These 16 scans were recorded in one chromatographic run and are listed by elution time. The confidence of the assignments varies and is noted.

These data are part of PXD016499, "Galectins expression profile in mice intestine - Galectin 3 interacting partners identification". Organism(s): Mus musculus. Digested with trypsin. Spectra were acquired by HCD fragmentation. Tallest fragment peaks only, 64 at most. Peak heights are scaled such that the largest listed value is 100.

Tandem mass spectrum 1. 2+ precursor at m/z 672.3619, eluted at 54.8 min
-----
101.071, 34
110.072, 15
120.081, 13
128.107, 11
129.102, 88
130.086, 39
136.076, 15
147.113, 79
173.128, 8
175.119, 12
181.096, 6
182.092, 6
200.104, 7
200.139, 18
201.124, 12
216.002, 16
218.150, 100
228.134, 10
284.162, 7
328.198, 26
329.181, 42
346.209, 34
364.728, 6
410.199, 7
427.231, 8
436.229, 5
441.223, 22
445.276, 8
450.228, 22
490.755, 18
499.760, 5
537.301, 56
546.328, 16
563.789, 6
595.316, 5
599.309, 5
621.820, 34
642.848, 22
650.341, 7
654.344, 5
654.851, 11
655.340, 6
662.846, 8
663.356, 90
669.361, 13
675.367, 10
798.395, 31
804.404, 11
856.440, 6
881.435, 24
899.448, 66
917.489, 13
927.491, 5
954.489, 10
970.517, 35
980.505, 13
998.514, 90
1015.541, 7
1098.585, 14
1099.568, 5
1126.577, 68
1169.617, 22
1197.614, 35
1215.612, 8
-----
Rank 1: [+42.0106]-LDRLEETVQAK
Confidence: 85%
Other possibilities: another sequence or form (15%)
Modified residues: acetylation on the N-terminus
Share of listed intensity explained: 83%
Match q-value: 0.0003
Source protein: Coronin-1A (Coro1a, O89053)
Precursor neutral mass: 1342.709 Da
Identified fragments: immonium Q (101.071), a1+ (128.107), y1-H2O+ (129.102), y1-NH3+ (130.086), y1+ (147.113), internal QA (200.104), y2-H2O+ (200.139), y2-NH3+ (201.124), y2+ (218.150), internal VQ (228.134), y3-H2O+ (328.198), y3-NH3+ (329.181), y3+ (346.209), b3-NH3+ (410.199), b3+ (427.231), b7-H2O++ (441.223), y4+ (445.276), b7++ (450.228), b8-H2O++ (490.755), b8++ (499.760), y9++ (537.301), y5+ (546.328), b9++ (563.789), b10++ (599.309), parent-H2O++ (663.356), b5+ (669.361), y6+ (675.367), b6+ (798.395), y7+ (804.404), b7-H2O+ (881.435), b7+ (899.448), y8+ (917.489), a8+ (970.517), b8-H2O+ (980.505), b8+ (998.514), a9+ (1098.585), b9+ (1126.577), a10+ (1169.617), b10+ (1197.614)

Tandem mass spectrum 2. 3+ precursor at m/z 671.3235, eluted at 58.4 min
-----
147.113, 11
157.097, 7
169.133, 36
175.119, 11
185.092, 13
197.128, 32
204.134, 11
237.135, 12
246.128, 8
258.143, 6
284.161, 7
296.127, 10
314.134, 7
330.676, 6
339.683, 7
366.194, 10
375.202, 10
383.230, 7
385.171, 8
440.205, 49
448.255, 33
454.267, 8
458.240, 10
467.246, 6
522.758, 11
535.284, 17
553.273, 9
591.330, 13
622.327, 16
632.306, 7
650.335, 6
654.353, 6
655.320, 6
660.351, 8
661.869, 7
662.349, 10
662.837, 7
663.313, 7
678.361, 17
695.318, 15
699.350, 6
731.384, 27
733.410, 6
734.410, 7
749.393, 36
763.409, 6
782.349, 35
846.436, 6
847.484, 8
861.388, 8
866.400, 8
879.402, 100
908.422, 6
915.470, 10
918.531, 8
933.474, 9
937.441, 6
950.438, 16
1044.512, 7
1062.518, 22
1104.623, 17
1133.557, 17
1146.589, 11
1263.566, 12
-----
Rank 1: [+26.0157]-VASVAHSAPSEAPSC[+57.0215]SPFGK
Confidence: 85%
Other possibilities: another sequence or form (15%)
Modified residues: an acetaldehyde adduct on the N-terminus and carbamidomethylation on C15
Share of listed intensity explained: 78%
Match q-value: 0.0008
Source protein: 55 kDa erythrocyte membrane protein (Mpp1, P70290)
Precursor neutral mass: 2010.949 Da
Identified fragments: y1+ (147.113), internal PS-CO (157.097), a2+ (169.133), internal PS (185.092), b2+ (197.128), y2+ (204.134), internal ASV (258.143), b3+ (284.161), internal PSE-H2O (296.127), internal PSE (314.134), b7-H2O++ (330.676), b7++ (339.683), b8-H2O++ (366.194), b8++ (375.202), b4+ (383.230), internal APSE (385.171), y8++ (440.205), y4+ (448.255), b5+ (454.267), b10-H2O++ (458.240), b10++ (467.246), b11-H2O++ (522.758), y5+ (535.284), b6+ (591.330), b7-H2O+ (660.351), b7+ (678.361), y6+ (695.318), b8-H2O+ (731.384), b8+ (749.393), y7+ (782.349), b9+ (846.436), y8-H2O+ (861.388), y8+ (879.402), y18++ (908.422), b10-H2O+ (915.470), b10+ (933.474), y9+ (950.438), b11-H2O+ (1044.512), b11+ (1062.518), b12+ (1133.557), y12+ (1263.566)

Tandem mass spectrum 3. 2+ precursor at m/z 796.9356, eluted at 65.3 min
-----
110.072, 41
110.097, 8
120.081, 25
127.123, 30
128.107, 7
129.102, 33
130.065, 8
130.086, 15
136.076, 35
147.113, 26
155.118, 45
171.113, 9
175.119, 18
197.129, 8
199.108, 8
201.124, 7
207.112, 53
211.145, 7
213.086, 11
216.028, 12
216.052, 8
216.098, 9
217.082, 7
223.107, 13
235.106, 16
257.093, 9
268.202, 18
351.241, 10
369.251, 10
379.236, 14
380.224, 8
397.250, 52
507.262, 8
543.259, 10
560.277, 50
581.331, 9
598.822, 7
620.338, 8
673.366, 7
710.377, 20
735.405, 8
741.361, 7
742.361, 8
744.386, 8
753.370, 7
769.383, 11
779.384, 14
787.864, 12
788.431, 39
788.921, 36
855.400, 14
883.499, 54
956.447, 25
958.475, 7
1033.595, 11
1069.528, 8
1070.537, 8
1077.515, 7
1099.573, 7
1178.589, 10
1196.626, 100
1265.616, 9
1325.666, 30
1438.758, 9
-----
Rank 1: [+26.0157]-KLEPSEPLLPGGSSR
Confidence: 85%
Other possibilities: another sequence or form (15%)
Modified residues: an acetaldehyde adduct on the N-terminus
Share of listed intensity explained: 49%
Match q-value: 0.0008
Source protein: Rho guanine nucleotide exchange factor 16 (Arhgef16, Q3U5C8)
Precursor neutral mass: 1591.857 Da
Identified fragments: a1+ (127.123), b1+ (155.118), y1+ (175.119), internal PL (211.145), internal SE (217.082), b2+ (268.202), a3+ (369.251), b3-H2O+ (379.236), b3-NH3+ (380.224), b3+ (397.250), y6-NH3+ (543.259), y6+ (560.277), b5+ (581.331), y12++ (598.822), y7+ (673.366), b6+ (710.377), parent-NH3++ (788.431), y9+ (883.499), b9+ (1033.595), y11+ (1099.573), y12+ (1196.626), y13+ (1325.666), y14+ (1438.758)

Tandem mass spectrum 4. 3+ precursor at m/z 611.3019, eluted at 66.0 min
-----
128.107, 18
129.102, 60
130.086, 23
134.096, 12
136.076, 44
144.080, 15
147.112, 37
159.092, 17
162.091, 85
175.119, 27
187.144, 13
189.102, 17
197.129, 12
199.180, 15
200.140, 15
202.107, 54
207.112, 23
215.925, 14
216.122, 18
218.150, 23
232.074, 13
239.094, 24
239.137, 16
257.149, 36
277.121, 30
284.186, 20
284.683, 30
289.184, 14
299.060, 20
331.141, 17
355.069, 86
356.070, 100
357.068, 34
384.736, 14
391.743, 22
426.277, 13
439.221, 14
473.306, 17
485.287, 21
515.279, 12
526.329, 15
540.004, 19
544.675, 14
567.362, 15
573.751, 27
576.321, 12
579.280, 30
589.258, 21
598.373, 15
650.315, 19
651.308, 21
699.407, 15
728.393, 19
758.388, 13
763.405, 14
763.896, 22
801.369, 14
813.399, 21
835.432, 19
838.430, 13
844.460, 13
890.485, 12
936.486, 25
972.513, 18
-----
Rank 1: [+42.0106]-FQEYHIQQNEALAAK
Confidence: 40%
Other possibilities: another sequence or form (60%)
Precursor neutral mass: 1830.884 Da
Identified fragments: y1-H2O+ (129.102), y1-NH3+ (130.086), immonium Y (136.076), y1+ (147.112), a1+ (162.091), y2-H2O+ (200.140), y2+ (218.150), y3+ (289.184), y5+ (473.306), y14-NH3++ (813.399), y8+ (844.460), y9+ (972.513)

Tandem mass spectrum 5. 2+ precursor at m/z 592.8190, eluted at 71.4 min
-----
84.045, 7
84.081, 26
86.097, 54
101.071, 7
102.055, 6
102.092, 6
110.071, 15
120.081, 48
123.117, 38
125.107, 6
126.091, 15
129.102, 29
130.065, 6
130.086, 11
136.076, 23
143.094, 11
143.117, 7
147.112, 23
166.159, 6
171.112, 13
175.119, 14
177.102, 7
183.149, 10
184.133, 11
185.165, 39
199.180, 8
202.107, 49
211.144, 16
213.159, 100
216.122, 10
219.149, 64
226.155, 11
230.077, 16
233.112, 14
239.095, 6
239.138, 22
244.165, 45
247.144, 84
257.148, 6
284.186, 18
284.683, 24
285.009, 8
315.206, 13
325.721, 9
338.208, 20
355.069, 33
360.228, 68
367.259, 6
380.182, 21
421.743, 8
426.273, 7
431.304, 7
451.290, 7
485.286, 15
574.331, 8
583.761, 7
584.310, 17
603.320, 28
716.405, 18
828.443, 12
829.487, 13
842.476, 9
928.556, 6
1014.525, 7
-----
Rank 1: K[+42.0106]WNLDELPK
Confidence: 25%
Other possibilities: [+42.0106]-KWNLDELPK (15%); another sequence or form (60%)
Precursor neutral mass: 1183.623 Da
Identified fragments under the best match: immonium E-H2O (84.045), immonium K-NH3 (84.081), immonium L/I (86.097), immonium E (102.055), immonium K(ac)-NH3 (126.091), y1-H2O+ (129.102), y1-NH3+ (130.086), a1+ (143.117), y1+ (147.112), y2-H2O+ (226.155), y2+ (244.165), b4+ (584.310), y7+ (828.443), y8+ (1014.525)

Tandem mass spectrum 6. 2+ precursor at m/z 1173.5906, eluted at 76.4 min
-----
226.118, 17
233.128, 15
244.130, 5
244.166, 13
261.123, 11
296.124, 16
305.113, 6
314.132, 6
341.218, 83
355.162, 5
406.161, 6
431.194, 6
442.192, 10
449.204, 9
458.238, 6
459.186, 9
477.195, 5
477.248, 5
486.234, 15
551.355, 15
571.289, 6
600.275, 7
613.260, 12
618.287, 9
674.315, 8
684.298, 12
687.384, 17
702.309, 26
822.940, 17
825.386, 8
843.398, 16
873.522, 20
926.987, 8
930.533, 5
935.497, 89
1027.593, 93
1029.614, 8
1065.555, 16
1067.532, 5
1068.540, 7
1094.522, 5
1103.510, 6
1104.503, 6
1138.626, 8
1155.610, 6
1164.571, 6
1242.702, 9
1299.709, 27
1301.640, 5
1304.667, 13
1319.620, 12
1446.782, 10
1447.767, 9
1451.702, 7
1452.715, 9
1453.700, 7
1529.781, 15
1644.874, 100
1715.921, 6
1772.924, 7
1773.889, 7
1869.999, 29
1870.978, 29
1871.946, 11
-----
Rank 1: ESPYPGAPTFGSQPGPPQPLPPK
Confidence: 99%
Modified residues: none
Share of listed intensity explained: 75%
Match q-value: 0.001
Source protein: SEC24 homolog C, COPII coat complex component (Sec24c, G3X972)
Precursor neutral mass: 2345.167 Da
Identified fragments: internal QP (226.118), internal PY-CO (233.128), y2+ (244.166), internal PY (261.123), b3-H2O+ (296.124), b3+ (314.132), y3+ (341.218), a4+ (449.204), b4-H2O+ (459.186), b4+ (477.195), internal PGPPQ (477.248), internal PYPGA (486.234), y5+ (551.355), internal PGAPTF (571.289), b6-H2O+ (613.260), internal PTFGSQ (618.287), a7+ (674.315), b7-H2O+ (684.298), b7+ (702.309), y16++ (822.940), y8+ (873.522), y19-NH3++ (926.987), y9+ (930.533), y19++ (935.497), y10+ (1027.593), y21++ (1065.555), b11+ (1104.503), y11-NH3+ (1138.626), parent-H2O++ (1164.571), y12+ (1242.702), y13+ (1299.709), y14+ (1446.782), y16+ (1644.874), y17+ (1715.921), y18+ (1772.924), y19+ (1869.999)

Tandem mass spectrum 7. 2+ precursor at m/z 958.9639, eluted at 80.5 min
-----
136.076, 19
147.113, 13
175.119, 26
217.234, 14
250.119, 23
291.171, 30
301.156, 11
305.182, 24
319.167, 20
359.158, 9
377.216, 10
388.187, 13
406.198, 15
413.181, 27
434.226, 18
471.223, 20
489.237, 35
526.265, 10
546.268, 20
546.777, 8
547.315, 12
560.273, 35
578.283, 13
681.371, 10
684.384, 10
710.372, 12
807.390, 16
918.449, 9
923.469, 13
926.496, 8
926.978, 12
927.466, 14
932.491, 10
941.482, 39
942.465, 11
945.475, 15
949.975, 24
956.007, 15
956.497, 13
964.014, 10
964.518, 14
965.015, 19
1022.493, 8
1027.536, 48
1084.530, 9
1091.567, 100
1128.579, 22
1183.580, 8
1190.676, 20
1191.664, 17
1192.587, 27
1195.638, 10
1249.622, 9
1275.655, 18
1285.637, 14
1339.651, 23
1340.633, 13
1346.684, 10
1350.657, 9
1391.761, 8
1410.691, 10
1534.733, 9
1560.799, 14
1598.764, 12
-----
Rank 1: [+42.0106]-IYSTAFTPM[+15.9949]YHAVTTR
Confidence: 85%
Other possibilities: another sequence or form (15%)
Modified residues: acetylation on the N-terminus and oxidation on M9
Share of listed intensity explained: 38%
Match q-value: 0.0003
Source protein: Glutathione reductase, mitochondrial (Gsr, P47791)
Precursor neutral mass: 1915.913 Da
Identified fragments: immonium Y (136.076), y1+ (175.119), a2+ (291.171), b2-H2O+ (301.156), b2+ (319.167), y3+ (377.216), b3-H2O+ (388.187), b3+ (406.198), b4-H2O+ (489.237), y9++ (546.268), b5-H2O+ (560.273), b5+ (578.283), y6+ (684.384), y9-CH4SO+ (1027.536), y10-CH4SO+ (1128.579), y10+ (1192.587), y11-CH4SO+ (1275.655), y11+ (1339.651), y12-CH4SO+ (1346.684), y12+ (1410.691), y14+ (1598.764)

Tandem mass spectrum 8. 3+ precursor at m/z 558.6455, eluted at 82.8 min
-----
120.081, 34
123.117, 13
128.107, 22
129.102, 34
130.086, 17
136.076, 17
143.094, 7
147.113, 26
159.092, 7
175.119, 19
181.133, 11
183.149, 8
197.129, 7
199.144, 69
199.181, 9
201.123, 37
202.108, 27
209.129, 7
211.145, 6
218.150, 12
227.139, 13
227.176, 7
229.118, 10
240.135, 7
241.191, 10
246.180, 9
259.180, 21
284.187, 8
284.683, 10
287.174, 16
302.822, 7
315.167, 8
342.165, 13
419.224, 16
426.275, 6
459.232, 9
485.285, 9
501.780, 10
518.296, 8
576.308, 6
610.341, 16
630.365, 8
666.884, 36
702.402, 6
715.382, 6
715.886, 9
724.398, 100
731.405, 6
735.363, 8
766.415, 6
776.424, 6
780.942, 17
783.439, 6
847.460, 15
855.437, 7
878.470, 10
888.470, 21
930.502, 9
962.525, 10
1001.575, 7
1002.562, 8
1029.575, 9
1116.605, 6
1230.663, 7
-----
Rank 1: [+42.0106]-ALDLTRPVTFVSNAK
Confidence: 85%
Other possibilities: another sequence or form (15%)
Modified residues: acetylation on the N-terminus
Share of listed intensity explained: 56%
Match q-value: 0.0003
Source protein: Beta-glucuronidase (Gusb, P12265)
Precursor neutral mass: 1672.915 Da
Identified fragments: immonium F (120.081), y1-H2O+ (129.102), y1-NH3+ (130.086), y1+ (147.113), internal PV (197.129), a2+ (199.144), y2-NH3+ (201.123), b2-H2O+ (209.129), y2+ (218.150), b2+ (227.139), internal LD (229.118), y3-NH3+ (315.167), b3+ (342.165), y4+ (419.224), y5+ (518.296), y11++ (610.341), y12++ (666.884), y13-NH3++ (715.886), y13++ (724.398), y7+ (766.415), y14++ (780.942), y8-H2O+ (847.460), y9+ (962.525)

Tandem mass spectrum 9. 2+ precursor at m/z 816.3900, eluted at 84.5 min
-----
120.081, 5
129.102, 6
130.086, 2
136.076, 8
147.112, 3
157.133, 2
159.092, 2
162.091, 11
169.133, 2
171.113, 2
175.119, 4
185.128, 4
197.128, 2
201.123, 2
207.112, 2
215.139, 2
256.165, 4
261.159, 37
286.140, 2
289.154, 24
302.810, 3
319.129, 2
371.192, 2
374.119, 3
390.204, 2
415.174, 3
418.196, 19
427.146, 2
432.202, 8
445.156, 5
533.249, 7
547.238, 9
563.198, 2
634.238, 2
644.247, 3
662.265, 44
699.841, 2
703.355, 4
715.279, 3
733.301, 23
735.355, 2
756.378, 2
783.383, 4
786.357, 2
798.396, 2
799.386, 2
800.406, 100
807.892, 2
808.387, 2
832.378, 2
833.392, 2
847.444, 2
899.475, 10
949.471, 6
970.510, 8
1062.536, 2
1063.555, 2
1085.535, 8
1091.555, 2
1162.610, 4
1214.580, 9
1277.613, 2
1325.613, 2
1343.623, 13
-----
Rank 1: [+26.0157]-VYEEDAVPGLTPC[+57.0215]R
Confidence: 90%
Modified residues: an acetaldehyde adduct on the N-terminus and carbamidomethylation on C13
Share of listed intensity explained: 79%
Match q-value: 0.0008
Source protein: Cytochrome b-c1 complex subunit 1, mitochondrial (Uqcrc1, Q9CZ13)
Precursor neutral mass: 1630.765 Da
Identified fragments: immonium Y (136.076), internal VP-CO (169.133), internal AV (171.113), y1+ (175.119), internal VP (197.128), internal LT (215.139), a2+ (261.159), internal DAV (286.140), b2+ (289.154), internal EED (374.119), a3+ (390.204), y3-NH3+ (415.174), b3+ (418.196), y3+ (432.202), internal EEDA (445.156), y4+ (533.249), b4+ (547.238), b5+ (662.265), y6+ (703.355), b6+ (733.301), y7-NH3+ (783.383), y7+ (800.406), b7+ (832.378), y8+ (899.475), y9+ (970.510), y10+ (1085.535), y11+ (1214.580), y12-H2O+ (1325.613), y12+ (1343.623)

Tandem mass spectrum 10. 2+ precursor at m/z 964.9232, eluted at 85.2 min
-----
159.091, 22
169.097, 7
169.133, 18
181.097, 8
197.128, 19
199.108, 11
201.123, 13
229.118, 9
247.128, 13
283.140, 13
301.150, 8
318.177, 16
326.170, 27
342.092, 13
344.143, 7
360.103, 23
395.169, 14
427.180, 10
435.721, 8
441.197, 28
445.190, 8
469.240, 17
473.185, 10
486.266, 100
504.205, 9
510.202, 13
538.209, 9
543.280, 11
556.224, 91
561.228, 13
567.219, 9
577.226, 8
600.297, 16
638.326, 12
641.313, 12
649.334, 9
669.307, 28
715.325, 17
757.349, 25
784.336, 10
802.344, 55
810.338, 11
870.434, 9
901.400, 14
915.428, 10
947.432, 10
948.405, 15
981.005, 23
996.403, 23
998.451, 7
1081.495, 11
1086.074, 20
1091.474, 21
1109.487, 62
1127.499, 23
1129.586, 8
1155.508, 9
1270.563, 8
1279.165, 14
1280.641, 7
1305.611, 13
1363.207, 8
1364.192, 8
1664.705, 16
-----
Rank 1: EPWDGKDGELPVEDDID
Confidence: 90%
Modified residues: none
Share of listed intensity explained: 48%
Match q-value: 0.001
Source protein: Protein disulfide-isomerase A6 (Pdia6, Q922R8)
Precursor neutral mass: 1927.832 Da
Identified fragments: immonium W (159.091), a2+ (199.108), y2-H2O+ (229.118), y2+ (247.128), internal DGK (301.150), internal PVE (326.170), internal EDD-H2O (342.092), y3-H2O+ (344.143), internal EDD (360.103), b3-H2O+ (395.169), internal PVED (441.197), internal EDDI (473.185), b4-H2O+ (510.202), internal PVEDD (556.224), b5-H2O+ (567.219), internal PVEDDI (669.307), y7+ (802.344), b7-H2O+ (810.338), y8+ (915.428), b9-H2O+ (996.403), b10-H2O+ (1109.487), b10+ (1127.499), b12-H2O+ (1305.611), b15-H2O+ (1664.705)

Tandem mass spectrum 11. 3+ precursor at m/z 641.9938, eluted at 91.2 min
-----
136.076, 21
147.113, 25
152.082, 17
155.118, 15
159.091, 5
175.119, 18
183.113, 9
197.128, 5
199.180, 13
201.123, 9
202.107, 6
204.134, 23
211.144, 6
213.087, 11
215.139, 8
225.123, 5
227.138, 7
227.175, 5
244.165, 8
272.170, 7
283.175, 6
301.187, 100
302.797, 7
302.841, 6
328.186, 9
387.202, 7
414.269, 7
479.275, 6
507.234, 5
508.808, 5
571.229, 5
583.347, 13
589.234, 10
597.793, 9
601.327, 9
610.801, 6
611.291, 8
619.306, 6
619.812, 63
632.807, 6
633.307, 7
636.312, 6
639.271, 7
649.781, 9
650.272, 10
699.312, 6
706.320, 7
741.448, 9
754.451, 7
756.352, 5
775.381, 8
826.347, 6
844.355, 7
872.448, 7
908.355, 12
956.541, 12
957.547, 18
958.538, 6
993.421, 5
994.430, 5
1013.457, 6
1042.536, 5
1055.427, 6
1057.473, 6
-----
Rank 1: [+42.0106]-HM[+15.9949]YVFGDFKDVLIPGK
Confidence: 80%
Other possibilities: another sequence or form (20%)
Precursor neutral mass: 1922.960 Da
Identified fragments: immonium Y (136.076), y1+ (147.113), a1+ (152.082), y2+ (204.134), y3-H2O+ (283.175), y3+ (301.187), internal DVL (328.186), y4+ (414.269), y9++ (508.808), b4-H2O+ (571.229), parent-NH3+++ (636.312), b10++ (649.781), b11++ (699.312), y7+ (741.448), b7-CH4SO+ (844.355), b7+ (908.355), b8+ (1055.427)

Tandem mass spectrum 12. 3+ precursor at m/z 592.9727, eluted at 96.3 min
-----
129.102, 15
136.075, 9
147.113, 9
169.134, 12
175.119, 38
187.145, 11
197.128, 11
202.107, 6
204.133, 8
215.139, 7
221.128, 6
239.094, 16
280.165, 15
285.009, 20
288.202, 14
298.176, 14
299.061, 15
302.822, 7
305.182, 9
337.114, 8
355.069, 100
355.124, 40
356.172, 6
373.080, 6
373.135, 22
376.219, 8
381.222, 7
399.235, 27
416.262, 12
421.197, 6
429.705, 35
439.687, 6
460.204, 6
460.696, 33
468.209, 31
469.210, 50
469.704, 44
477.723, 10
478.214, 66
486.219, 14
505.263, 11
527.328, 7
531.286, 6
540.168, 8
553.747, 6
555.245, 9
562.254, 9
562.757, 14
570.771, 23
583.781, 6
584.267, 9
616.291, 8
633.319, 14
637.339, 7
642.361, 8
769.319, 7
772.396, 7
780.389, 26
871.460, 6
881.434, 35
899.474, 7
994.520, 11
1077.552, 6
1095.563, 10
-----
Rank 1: [+42.0106]-EGGSIPVTLTFQEATGK
Confidence: 85%
Other possibilities: another sequence or form (15%)
Modified residues: acetylation on the N-terminus
Share of listed intensity explained: 30%
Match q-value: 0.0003
Source protein: Cytosolic non-specific dipeptidase (Cndp2, Q9D1A2)
Precursor neutral mass: 1775.896 Da
Identified fragments: y1-H2O+ (129.102), y1+ (147.113), y2+ (204.133), internal SIP-H2O (280.165), internal SIP (298.176), y3+ (305.182), b4-H2O+ (355.124), b4+ (373.135), y4+ (376.219), b5-H2O+ (468.209), b5+ (486.219), y5+ (505.263), y6-NH3+ (616.291), y6+ (633.319), y12-H2O++ (637.339), y7+ (780.389), y8+ (881.434), y9+ (994.520), y10-H2O+ (1077.552), y10+ (1095.563)

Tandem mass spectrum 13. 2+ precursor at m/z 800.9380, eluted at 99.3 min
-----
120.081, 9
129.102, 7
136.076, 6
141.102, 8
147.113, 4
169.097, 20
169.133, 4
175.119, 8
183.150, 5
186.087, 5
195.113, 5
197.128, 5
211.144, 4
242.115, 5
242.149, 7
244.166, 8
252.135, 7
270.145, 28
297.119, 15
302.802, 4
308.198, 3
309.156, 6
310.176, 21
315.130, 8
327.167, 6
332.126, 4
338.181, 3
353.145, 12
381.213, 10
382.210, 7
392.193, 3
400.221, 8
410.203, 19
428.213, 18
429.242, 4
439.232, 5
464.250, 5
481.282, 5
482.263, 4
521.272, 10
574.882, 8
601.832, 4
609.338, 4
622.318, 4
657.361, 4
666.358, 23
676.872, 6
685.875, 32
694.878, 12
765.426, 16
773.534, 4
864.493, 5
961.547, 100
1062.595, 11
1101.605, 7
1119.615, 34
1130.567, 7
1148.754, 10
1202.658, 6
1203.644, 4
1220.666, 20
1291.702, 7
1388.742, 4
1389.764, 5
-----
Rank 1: [+27.9949]-LAPATGTPVVGGLTYR
Confidence: 85%
Other possibilities: another sequence or form (15%)
Modified residues: formylation on the N-terminus
Share of listed intensity explained: 71%
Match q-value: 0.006
Source protein: Arginase-2, mitochondrial (Arg2, O08691)
Precursor neutral mass: 1599.861 Da
Identified fragments: immonium Y (136.076), internal AP-CO (141.102), internal AP (169.097), internal PV-CO (169.133), y1+ (175.119), b2-H2O+ (195.113), internal PV (197.128), internal PAT-H2O (252.135), internal PAT (270.145), b3+ (310.176), internal PATG (327.167), y2+ (338.181), b4+ (381.213), internal PATGT (428.213), y3+ (439.232), b5-H2O+ (464.250), y9++ (481.282), b5+ (482.263), b6-H2O+ (521.272), y12-H2O++ (601.832), y5+ (609.338), b7-H2O+ (622.318), y6+ (666.358), y14-H2O++ (685.875), y14++ (694.878), y7+ (765.426), y8+ (864.493), y9+ (961.547), y10+ (1062.595), y11-H2O+ (1101.605), y11+ (1119.615), y12-H2O+ (1202.658), y12-NH3+ (1203.644), y12+ (1220.666), y13+ (1291.702)

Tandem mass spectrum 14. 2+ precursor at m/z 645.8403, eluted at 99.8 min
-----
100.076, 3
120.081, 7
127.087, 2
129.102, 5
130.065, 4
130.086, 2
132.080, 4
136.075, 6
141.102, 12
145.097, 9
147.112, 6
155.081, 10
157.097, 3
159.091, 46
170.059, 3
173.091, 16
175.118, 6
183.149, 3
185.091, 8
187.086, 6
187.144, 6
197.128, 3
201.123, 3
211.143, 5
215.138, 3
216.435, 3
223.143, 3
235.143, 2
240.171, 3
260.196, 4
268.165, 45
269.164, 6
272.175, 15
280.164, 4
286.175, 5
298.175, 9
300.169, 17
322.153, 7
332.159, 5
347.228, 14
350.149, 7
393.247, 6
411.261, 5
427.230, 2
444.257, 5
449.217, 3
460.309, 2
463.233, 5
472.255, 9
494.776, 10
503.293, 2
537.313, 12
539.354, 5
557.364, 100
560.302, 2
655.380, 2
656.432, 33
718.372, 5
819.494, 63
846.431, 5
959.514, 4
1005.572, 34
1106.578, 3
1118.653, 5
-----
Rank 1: [+42.0106]-AAFLQSLVEDR
Confidence: 30%
Other possibilities: another sequence or form (70%)
Precursor neutral mass: 1289.666 Da
Identified fragments: immonium F (120.081), a2+ (157.097), y1+ (175.118), b2+ (185.091), b3+ (332.159), b4-H2O+ (427.230), y6+ (718.372), y7+ (846.431), y8+ (959.514), y9+ (1106.578)

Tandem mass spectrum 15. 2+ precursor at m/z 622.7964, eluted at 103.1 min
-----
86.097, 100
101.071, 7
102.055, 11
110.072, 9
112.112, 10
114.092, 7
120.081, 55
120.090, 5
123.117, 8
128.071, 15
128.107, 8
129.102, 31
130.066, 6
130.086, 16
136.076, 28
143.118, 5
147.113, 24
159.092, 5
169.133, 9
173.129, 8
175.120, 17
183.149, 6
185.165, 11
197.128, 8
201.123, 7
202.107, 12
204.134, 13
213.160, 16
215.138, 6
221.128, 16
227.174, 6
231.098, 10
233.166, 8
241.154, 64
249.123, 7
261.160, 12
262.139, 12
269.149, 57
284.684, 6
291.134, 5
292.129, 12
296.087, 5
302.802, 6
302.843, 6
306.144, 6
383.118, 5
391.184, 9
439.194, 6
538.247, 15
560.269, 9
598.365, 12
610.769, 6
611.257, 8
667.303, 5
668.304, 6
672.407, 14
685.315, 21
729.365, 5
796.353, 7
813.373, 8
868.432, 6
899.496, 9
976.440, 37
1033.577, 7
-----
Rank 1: [+26.0157]-IEYQFFEDK
Confidence: 80%
Other possibilities: another sequence or form (20%)
Precursor neutral mass: 1243.578 Da
Identified fragments: immonium L/I (86.097), immonium Q (101.071), immonium E (102.055), a1+ (112.112), immonium F (120.081), y1-H2O+ (129.102), y1-NH3+ (130.086), immonium Y (136.076), y1+ (147.113), a2+ (241.154), y2+ (262.139), b2+ (269.149), internal YQ (292.129), y3+ (391.184), internal YQF (439.194), y4+ (538.247), b4+ (560.269), y5-H2O+ (667.303), y5-NH3+ (668.304), y5+ (685.315), y6-NH3+ (796.353), y6+ (813.373), y7+ (976.440)

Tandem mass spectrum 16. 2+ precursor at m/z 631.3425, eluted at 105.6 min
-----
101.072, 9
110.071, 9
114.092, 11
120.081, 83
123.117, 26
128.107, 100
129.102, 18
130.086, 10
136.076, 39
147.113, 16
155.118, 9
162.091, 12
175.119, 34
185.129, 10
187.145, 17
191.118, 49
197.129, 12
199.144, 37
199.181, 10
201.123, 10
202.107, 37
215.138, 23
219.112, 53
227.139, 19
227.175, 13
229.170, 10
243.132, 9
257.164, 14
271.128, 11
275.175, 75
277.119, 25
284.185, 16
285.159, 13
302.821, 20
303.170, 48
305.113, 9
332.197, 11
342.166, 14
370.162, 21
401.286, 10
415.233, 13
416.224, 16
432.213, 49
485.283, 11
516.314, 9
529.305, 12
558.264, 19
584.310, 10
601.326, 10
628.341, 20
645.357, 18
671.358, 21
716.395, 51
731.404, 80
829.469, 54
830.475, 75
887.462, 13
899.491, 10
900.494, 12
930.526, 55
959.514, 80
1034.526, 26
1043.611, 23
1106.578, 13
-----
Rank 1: [+42.0106]-LFEVTTLSGPR
Confidence: 85%
Other possibilities: another sequence or form (15%)
Modified residues: acetylation on the N-terminus
Share of listed intensity explained: 46%
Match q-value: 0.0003
Source protein: Unconventional myosin-VIIb (Myo7b, Q99MZ6)
Precursor neutral mass: 1260.670 Da
Identified fragments: immonium F (120.081), a1+ (128.107), y1+ (175.119), internal TL-CO (187.145), internal TL-H2O (197.129), internal VT (201.123), internal TL (215.138), a2+ (275.175), internal FE (277.119), b2-H2O+ (285.159), b2+ (303.170), y4+ (416.224), b3+ (432.213), y5+ (529.305), y7+ (731.404), y8+ (830.475), y9+ (959.514), y10+ (1106.578)